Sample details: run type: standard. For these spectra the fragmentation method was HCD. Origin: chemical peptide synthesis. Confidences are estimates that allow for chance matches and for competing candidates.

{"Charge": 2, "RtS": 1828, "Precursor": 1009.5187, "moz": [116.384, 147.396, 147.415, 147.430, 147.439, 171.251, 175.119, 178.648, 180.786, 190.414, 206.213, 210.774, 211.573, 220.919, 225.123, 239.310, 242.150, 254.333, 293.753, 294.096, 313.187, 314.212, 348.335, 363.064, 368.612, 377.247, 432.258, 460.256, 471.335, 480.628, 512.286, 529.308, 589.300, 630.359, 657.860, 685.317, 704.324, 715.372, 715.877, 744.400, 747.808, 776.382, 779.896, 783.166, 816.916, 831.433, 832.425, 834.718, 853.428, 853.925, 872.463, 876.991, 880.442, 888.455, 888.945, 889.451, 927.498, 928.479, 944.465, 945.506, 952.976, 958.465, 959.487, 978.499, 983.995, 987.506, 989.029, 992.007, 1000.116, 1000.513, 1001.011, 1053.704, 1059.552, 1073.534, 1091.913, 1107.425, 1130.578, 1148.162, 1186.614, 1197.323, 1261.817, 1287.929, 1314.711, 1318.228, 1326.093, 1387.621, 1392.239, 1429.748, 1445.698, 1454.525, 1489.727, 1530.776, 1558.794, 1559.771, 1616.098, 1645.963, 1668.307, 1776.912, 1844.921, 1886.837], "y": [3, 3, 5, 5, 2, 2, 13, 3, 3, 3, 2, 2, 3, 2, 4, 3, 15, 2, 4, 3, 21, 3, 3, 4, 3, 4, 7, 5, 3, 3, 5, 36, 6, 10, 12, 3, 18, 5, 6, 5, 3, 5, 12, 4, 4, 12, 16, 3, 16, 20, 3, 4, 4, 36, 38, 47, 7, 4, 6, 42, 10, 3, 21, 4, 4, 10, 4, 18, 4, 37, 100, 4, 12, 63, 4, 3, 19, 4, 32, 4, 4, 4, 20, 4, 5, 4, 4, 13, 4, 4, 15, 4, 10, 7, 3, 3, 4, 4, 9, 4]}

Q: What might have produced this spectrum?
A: IQAFEDKINAGSNTPGSIR
Conf.: high

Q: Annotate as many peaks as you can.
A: 175.119 -> y1; 225.123 -> b2-NH3; 242.150 -> b2; 313.187 -> b3; 432.258 -> y4; 460.256 -> b4; 512.286 -> y5-NH3; 529.308 -> y5; 589.300 -> b5; 630.359 -> y6; 657.860 -> y13++; 704.324 -> b6; 715.372 -> y14++; 715.877 -> y14++ isotope; 744.400 -> y7; 779.896 -> y15++; 831.433 -> y8; 832.425 -> b7; 853.428 -> y16++; 853.925 -> y16++ isotope; 880.442 -> y17-NH3++; 888.455 -> y9; 888.945 -> y17++; 889.451 -> y17++ isotope; 927.498 -> b8-H2O; 928.479 -> b8-NH3; 944.465 -> y18-NH3++; 945.506 -> b8; 952.976 -> y18++; 959.487 -> y10; 1000.513 -> precursor-H2O++; 1001.011 -> precursor-NH3++; 1059.552 -> b9; 1073.534 -> y11; 1130.578 -> b10; 1186.614 -> y12; 1314.711 -> y13; 1429.748 -> y14; 1489.727 -> b14; 1558.794 -> y15

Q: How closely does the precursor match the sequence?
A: The theoretical value, m/z 1009.5187, yields a relative error of 0.0 ppm.

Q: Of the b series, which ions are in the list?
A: b2, b3, b4, b5, b6, b7, b8, b9, b10 and b14.

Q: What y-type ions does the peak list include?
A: y1, y4, y5, y6, y7, y8, y9, y10, y11, y12, y13, y14, y15, y16, y17 and y18.